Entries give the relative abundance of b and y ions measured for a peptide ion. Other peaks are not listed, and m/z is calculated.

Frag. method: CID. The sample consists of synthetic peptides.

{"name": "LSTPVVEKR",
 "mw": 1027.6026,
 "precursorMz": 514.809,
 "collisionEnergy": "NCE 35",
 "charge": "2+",
 "mz_values": [175.119, 201.123, 266.166, 302.171, 303.214, 315.700, 364.227, 399.224, 414.751, 427.753, 432.257, 458.267, 531.325, 597.361, 630.393, 726.403, 727.446, 828.494, 854.498, 915.526],
 "intensity_values": [11, 3, 10, 1, 39, 3, 73, 1, 90, 1, 19, 21, 15, 1, 7, 6, 100, 11, 2, 3],
 "ion": ["y1", "b2", "y4 2+", "b3", "y2", "y5 2+", "y6 2+", "b4", "y7 2+", "b8 2+", "y3", "y8 2+", "y4", "b6", "y5", "b7", "y6", "y7", "b8", "y8"]}

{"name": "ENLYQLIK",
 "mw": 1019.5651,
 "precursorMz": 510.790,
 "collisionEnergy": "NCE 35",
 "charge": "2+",
 "mz_values": [147.113, 244.093, 260.197, 332.705, 357.177, 373.281, 389.247, 446.269, 501.340, 520.240, 648.299, 664.403, 761.383, 777.487, 874.467, 891.530],
 "intensity_values": [8, 5, 18, 1, 4, 35, 9, 1, 100, 1, 2, 67, 1, 17, 5, 1],
 "ion": ["y1", "b2", "y2", "y5 2+", "b3", "y3", "y6 2+", "y7 2+", "y4", "b4", "b5", "y5", "b6", "y6", "b7", "y7"]}

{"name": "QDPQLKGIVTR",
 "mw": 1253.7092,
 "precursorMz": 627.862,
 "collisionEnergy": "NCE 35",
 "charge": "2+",
 "mz_values": [175.119, 244.093, 273.174, 276.167, 337.221, 341.146, 375.235, 384.206, 457.793, 469.204, 488.319, 490.282, 506.319, 540.806, 545.341, 563.833, 582.288, 673.436, 710.383, 767.405, 786.520, 880.489, 914.578, 979.557, 1011.631, 1080.605, 1126.658],
 "intensity_values": [1, 2, 1, 2, 1, 1, 5, 1, 4, 2, 6, 9, 100, 4, 13, 30, 8, 5, 2, 2, 5, 5, 1, 2, 9, 3, 4],
 "ion": ["y1", "b2", "y5 2+", "y2", "y6 2+", "b3", "y3", "b7 2+", "y8 2+", "b4", "y4", "b9 2+", "y9 2+", "b10 2+", "y5", "y10 2+", "b5", "y6", "b6", "b7", "y7", "b8", "y8", "b9", "y9", "b10", "y10"]}

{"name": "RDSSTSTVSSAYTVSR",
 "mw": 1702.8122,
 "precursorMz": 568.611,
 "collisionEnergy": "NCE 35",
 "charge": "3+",
 "mz_values": [175.119, 180.087, 181.113, 262.151, 272.135, 274.127, 313.169, 317.643, 348.687, 359.167, 361.219, 368.167, 392.203, 417.701, 446.199, 461.217, 462.267, 485.254, 504.733, 535.777, 540.252, 547.247, 579.293, 621.784, 625.330, 629.817, 634.279, 672.307, 673.333, 696.367, 721.842, 735.327, 765.358, 774.363, 783.400, 834.395, 870.432, 921.427, 969.500, 1008.459, 1070.548, 1079.496, 1242.560],
 "intensity_values": [6, 1, 1, 20, 2, 1, 3, 1, 2, 7, 24, 2, 6, 19, 3, 27, 35, 5, 15, 4, 44, 7, 1, 42, 100, 1, 3, 40, 5, 25, 32, 10, 36, 2, 16, 18, 31, 5, 2, 2, 1, 3, 1],
 "ion": ["y1", "b3 2+", "y3 2+", "y2", "b2", "b5 2+", "y5 2+", "b6 2+", "y6 2+", "b3", "y3", "b7 2+", "y7 2+", "b8 2+", "b4", "b9 2+", "y4", "y9 2+", "b10 2+", "y10 2+", "b11 2+", "b5", "y11 2+", "b12 2+", "y5", "y12 2+", "b6", "b13 2+", "y13 2+", "y6", "b14 2+", "b7", "b15 2+", "y15 2+", "y7", "b8", "y8", "b9", "y9", "b10", "y10", "b11", "b12"]}

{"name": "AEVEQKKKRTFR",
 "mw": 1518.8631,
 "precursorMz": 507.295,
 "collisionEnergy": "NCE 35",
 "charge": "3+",
 "mz_values": [175.119, 201.087, 212.121, 290.172, 300.155, 322.187, 343.179, 354.219, 418.267, 423.235, 429.198, 471.274, 482.314, 546.343, 549.325, 557.257, 579.336, 610.865, 660.399, 673.383, 685.352, 707.431, 724.920, 813.446, 835.526, 941.541, 1097.643],
 "intensity_values": [5, 13, 1, 2, 2, 5, 2, 6, 11, 3, 4, 1, 11, 28, 1, 1, 5, 52, 100, 4, 4, 1, 4, 1, 1, 1, 1],
 "ion": ["y1", "b2", "y3 2+", "y4 2+", "b3", "y2", "b6 2+", "y5 2+", "y6 2+", "y3", "b4", "b8 2+", "y7 2+", "y8 2+", "b9 2+", "b5", "y4", "y9 2+", "y10 2+", "b11 2+", "b6", "y5", "y11 2+", "b7", "y6", "b8", "b9"]}

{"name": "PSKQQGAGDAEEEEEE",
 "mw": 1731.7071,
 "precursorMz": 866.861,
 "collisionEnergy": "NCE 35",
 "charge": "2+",
 "mz_values": [277.103, 313.187, 406.146, 435.209, 441.246, 470.728, 535.188, 535.249, 569.304, 599.770, 626.326, 664.231, 664.292, 697.363, 728.813, 754.384, 793.334, 818.334, 869.411, 940.448, 979.337, 1036.359, 1069.491, 1107.396, 1164.417, 1198.533, 1292.476, 1327.576, 1420.535, 1456.619, 1548.630, 1585.661, 1635.662],
 "intensity_values": [3, 12, 6, 2, 21, 1, 10, 10, 24, 6, 10, 27, 27, 41, 28, 13, 100, 4, 4, 25, 3, 21, 47, 9, 38, 37, 15, 31, 8, 13, 4, 1, 2],
 "ion": ["y2", "b3", "y3", "b9 2+", "b4", "b10 2+", "y4", "b11 2+", "b5", "b12 2+", "b6", "y5", "b13 2+", "b7", "b14 2+", "b8", "b15 2+", "y15 2+", "b9", "b10", "y8", "y9", "b11", "y10", "y11", "b12", "y12", "b13", "y13", "b14", "y14", "b15", "y15"]}

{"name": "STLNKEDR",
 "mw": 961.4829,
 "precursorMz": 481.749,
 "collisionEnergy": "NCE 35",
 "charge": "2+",
 "mz_values": [175.119, 189.087, 274.145, 290.146, 302.171, 331.167, 337.179, 387.709, 416.214, 419.188, 438.233, 544.309, 547.283, 661.326, 673.352, 774.410, 788.378, 875.458],
 "intensity_values": [43, 13, 2, 82, 3, 15, 1, 100, 11, 47, 37, 10, 39, 83, 51, 45, 41, 1],
 "ion": ["y1", "b2", "y4 2+", "y2", "b3", "y5 2+", "b6 2+", "y6 2+", "b4", "y3", "y7 2+", "b5", "y4", "y5", "b6", "y6", "b7", "y7"]}

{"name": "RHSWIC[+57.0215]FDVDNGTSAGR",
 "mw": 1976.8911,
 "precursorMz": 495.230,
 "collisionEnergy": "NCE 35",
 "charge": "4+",
 "mz_values": [152.092, 175.119, 191.103, 195.608, 227.459, 232.140, 246.132, 284.143, 294.167, 303.178, 331.664, 340.685, 368.168, 381.199, 389.178, 390.210, 401.191, 420.700, 438.712, 439.533, 477.547, 491.257, 530.237, 548.279, 551.748, 559.248, 567.279, 601.282, 607.937, 649.775, 658.796, 662.322, 680.363, 706.317, 715.817, 744.328, 777.349, 794.852, 799.357, 838.368, 840.393, 876.417, 911.402, 987.462, 991.444, 1102.489, 1138.512],
 "intensity_values": [1, 4, 1, 3, 3, 7, 4, 17, 10, 13, 4, 49, 8, 8, 5, 36, 8, 100, 12, 4, 32, 2, 67, 31, 57, 5, 32, 27, 4, 8, 36, 3, 24, 2, 9, 13, 2, 5, 1, 1, 4, 1, 1, 1, 1, 1, 1],
 "ion": ["y3 2+", "y1", "b3 2+", "y4 2+", "b5 3+", "y2", "y5 2+", "b4 2+", "b2", "y3", "y7 2+", "b5 2+", "b8 3+", "b3", "y8 2+", "y4", "b9 3+", "b6 2+", "y9 2+", "b10 3+", "b11 3+", "y5", "b13 3+", "y6", "b8 2+", "b14 3+", "b4", "b9 2+", "y16 3+", "y12 2+", "b10 2+", "y7", "b5", "y13 2+", "b11 2+", "b12 2+", "y8", "b13 2+", "y14 2+", "b14 2+", "b6", "y9", "y16 2+", "b7", "y10", "b8", "y11"]}

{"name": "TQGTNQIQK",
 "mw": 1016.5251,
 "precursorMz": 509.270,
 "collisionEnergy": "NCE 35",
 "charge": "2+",
 "mz_values": [147.113, 230.114, 275.171, 287.135, 366.206, 388.183, 388.255, 394.717, 458.746, 502.226, 516.314, 630.284, 630.357, 731.405, 743.368, 788.426, 871.427, 916.485],
 "intensity_values": [2, 31, 4, 5, 1, 10, 10, 2, 14, 8, 3, 17, 17, 7, 5, 100, 8, 1],
 "ion": ["y1", "b2", "y2", "b3", "y6 2+", "b4", "y3", "y7 2+", "y8 2+", "b5", "y4", "b6", "y5", "y6", "b7", "y7", "b8", "y8"]}